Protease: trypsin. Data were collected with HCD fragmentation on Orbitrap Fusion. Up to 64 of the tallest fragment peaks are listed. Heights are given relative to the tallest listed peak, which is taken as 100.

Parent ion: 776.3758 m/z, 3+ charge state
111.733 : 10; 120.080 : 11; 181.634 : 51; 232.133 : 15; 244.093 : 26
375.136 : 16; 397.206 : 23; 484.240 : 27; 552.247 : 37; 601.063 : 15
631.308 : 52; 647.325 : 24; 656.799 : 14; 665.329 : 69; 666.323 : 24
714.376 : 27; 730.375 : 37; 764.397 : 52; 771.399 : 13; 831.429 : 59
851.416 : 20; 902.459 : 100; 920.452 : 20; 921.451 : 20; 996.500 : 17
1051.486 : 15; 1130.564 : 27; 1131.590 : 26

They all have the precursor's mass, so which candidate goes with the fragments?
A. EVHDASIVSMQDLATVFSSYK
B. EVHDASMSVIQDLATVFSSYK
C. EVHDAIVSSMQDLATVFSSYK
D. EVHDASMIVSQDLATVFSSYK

EVHDAIVSSMQDLATVFSSYK, labeled C. Matched b and y ion counts: 10 for A, 9 for B, 12 for C and 9 for D.

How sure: 99%
Labelled peaks: 397.206 y(3); 484.240 y(4); 631.308 y(5); 730.375 y(6); 831.429 y(7); 902.459 y(8); 1130.564 y(10); 552.247 b(5); 665.329 b(6); 764.397 b(7); 851.416 b(8); 656.799 b(12)^2; 647.325 b(6)-18; 920.452 b(9)-18; 1051.486 b(10)-18; 244.093 QD internal; 375.136 MQD internal; 120.080 immonium F; 921.451 b(9)-18 M+1